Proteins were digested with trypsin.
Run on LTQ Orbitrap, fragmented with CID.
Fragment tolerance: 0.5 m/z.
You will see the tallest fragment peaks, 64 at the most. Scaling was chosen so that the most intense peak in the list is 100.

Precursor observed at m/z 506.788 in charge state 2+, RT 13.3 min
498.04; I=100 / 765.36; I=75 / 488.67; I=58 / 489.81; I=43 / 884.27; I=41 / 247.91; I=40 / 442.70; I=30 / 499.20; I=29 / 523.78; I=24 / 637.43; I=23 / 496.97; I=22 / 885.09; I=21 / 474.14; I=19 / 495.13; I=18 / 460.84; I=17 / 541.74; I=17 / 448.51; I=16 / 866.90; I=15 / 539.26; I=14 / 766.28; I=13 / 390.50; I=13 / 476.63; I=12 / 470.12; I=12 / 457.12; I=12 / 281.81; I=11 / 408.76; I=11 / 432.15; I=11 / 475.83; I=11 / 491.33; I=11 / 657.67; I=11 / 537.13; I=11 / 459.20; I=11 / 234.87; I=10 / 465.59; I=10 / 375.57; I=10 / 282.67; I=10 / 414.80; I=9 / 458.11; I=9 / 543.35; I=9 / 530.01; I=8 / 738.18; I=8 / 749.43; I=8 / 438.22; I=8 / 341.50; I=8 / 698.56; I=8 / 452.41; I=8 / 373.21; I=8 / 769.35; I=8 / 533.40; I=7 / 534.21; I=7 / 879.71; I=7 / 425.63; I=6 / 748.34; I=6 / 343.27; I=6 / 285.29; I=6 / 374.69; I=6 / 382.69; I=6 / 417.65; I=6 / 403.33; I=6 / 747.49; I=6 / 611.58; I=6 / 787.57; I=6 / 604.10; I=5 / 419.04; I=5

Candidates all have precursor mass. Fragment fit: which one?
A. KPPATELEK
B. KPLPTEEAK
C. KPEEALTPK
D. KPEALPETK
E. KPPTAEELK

KPEALPETK (D). Ion matches (b and y): 6 for A, 6 for B, 6 for C, 8 for D and 6 for E.

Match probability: 90%
Fragment matches: 247.91: y2 | 474.14: y4 | 884.27: y8 | 442.70: y8^2 | 539.26: b5 | 765.36: b7 | 457.12: y4-NH3 | 769.35: y7-H2O | 747.49: b7-H2O | 748.34: b7-NH3 | 498.04: precursor-H2O^2 | 766.28: b7 isotope | 885.09: y8 isotope